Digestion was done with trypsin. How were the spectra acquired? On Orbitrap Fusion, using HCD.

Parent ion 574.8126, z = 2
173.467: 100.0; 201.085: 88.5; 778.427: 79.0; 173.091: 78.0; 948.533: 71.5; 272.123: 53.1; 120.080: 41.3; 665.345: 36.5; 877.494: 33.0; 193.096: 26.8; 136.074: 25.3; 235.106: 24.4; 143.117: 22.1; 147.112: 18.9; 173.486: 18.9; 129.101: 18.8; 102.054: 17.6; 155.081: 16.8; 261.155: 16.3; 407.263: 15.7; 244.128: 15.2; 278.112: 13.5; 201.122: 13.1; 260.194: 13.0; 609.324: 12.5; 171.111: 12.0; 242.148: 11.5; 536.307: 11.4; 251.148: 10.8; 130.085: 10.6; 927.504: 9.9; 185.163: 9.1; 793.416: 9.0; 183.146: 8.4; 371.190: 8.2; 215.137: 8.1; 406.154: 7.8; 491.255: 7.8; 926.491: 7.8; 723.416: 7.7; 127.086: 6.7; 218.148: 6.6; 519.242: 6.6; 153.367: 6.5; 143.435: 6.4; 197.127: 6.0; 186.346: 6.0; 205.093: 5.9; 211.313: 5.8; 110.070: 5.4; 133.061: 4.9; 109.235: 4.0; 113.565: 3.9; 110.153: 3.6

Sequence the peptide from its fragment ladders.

The precursor at m/z 574.8126, charge 2+, has a neutral mass of 1147.611 Da.

y ions in order from the C-terminus, measured from water plus a proton (19.018):
y1 147.112: +128.094 = K
y2 260.194: +113.082 = L/I
y3 407.263: +147.069 = F
y4 536.307: +129.044 = E
y5 665.345: +129.038 = E
y6 778.427: +113.082 = L/I
y7 877.494: +99.067 = V
y8 948.533: +71.039 = A
Spacing between the final y ion and MH+: 200.08 = a gap, perhaps A + E

b series, read from the N-terminus, starting from a proton (1.007):
b2 201.085: +200.078 = a gap, perhaps A + E
b3 272.123: +71.038 = A
b4 371.190: +99.067 = V

These steps get as far as [200.078]AVLEEFLK, leaving the gaps open. Each L may be isoleucine.

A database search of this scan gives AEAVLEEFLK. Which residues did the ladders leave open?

AE weighs 200.080, for the gap of 200.078.
Peptide mass: 1147.612 Da (calculated).

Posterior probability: 0.99
Fragment annotation:
102.054  imm(E)
120.080  imm(F)
129.101  y1-H2O
130.085  y1-NH3
143.117  int AV-CO
147.112  y1
171.111  int AV
173.091  a2
201.085  b2
244.128  a3
260.194  y2
272.123  b3
371.190  b4
407.263  y3
519.242  int LEEF
536.307  y4
665.345  y5
778.427  y6
877.494  y7
948.533  y8